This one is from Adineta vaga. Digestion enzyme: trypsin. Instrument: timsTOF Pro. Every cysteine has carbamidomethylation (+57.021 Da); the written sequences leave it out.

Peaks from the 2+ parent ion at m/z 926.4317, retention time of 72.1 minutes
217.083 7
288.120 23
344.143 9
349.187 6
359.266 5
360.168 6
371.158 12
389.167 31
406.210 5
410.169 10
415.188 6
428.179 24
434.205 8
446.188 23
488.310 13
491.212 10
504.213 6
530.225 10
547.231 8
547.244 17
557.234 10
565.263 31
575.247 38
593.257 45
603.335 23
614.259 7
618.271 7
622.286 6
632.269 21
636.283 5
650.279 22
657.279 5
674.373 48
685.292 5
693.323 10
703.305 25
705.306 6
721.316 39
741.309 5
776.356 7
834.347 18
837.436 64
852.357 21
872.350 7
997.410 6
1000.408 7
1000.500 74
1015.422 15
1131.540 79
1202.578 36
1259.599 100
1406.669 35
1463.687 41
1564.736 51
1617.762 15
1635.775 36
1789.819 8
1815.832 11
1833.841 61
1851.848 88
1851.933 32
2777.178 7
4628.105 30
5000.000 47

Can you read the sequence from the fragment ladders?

Precursor m/z = 926.4317, charge = 2+, neutral mass = 1850.849 Da.

From the C-terminus, the y series, with water plus one proton (19.018) as its origin:
y ion 359.266: +340.248 = residues left unassigned
y ion 488.310: +129.044 = E
y ion 603.335: +115.025 = D
y ion 674.373: +71.038 = A
y ion 837.436: +163.063 = Y
y ion 1000.500: +163.064 = Y
y ion 1131.540: +131.040 = M
y ion 1202.578: +71.038 = A
y ion 1259.599: +57.021 = G
y ion 1406.669: +147.070 = F
y ion 1463.687: +57.018 = G
y ion 1564.736: +101.049 = T
y ion 1635.775: +71.039 = A
Remainder from the last y ion to MH+: 216.08 = tentatively D + T, or E + S, order unknown

b-ion series, N-terminus onward, starting at 1.007 (a proton):
b2 217.083: +216.076 = tentatively D + T, or E + S, order unknown
b3 288.120: +71.037 = A
b4 389.167: +101.047 = T
b5 446.188: +57.021 = G
b6 593.257: +147.069 = F
b7 650.279: +57.022 = G
b8 721.316: +71.037 = A
b9 852.357: +131.041 = M
b10 1015.422: +163.065 = Y

Putting the steps together: [gap 216.076]ATGFGAMYYADE[gap 340.248]. This is not a full sequence.

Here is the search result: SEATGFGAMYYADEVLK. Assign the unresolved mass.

216.076: SE, 216.075 by calculation
340.248: VLK, 340.247 by calculation
Its calculated mass is 1850.840 Da, and the precursor gives 1850.849.

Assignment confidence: confident
Assignments:
* 1259.599 = y_11+
* 1851.848 = precursor+
* 1131.540 = y_9+
* 1000.500 = y_8+
* 837.436 = y_7+
* 1564.736 = y_14+
* 674.373 = y_6+
* 593.257 = b_6+
* 1463.687 = y_13+
* 721.316 = b_8+
* 575.247 = b_6-H2O+
* 1635.775 = y_15+
* 1202.578 = y_10+
* 1406.669 = y_12+
* 565.263 = a_6+
* 389.167 = b_4+
* 703.305 = b_8-H2O+
* 428.179 = b_5-H2O+
* 603.335 = y_5+
* 288.120 = b_3+
* 446.188 = b_5+
* 650.279 = b_7+
* 632.269 = b_7-H2O+
* 852.357 = b_9+
* 834.347 = b_9-H2O+
* 1015.422 = b_10+
* 1617.762 = y_15-H2O+
* 488.310 = y_4+
* 371.158 = b_4-H2O+
* 693.323 = a_8+
* 344.143 = int. DEV
* 217.083 = b_2+
* 622.286 = a_7+
* 997.410 = b_10-H2O+
* 359.266 = y_3+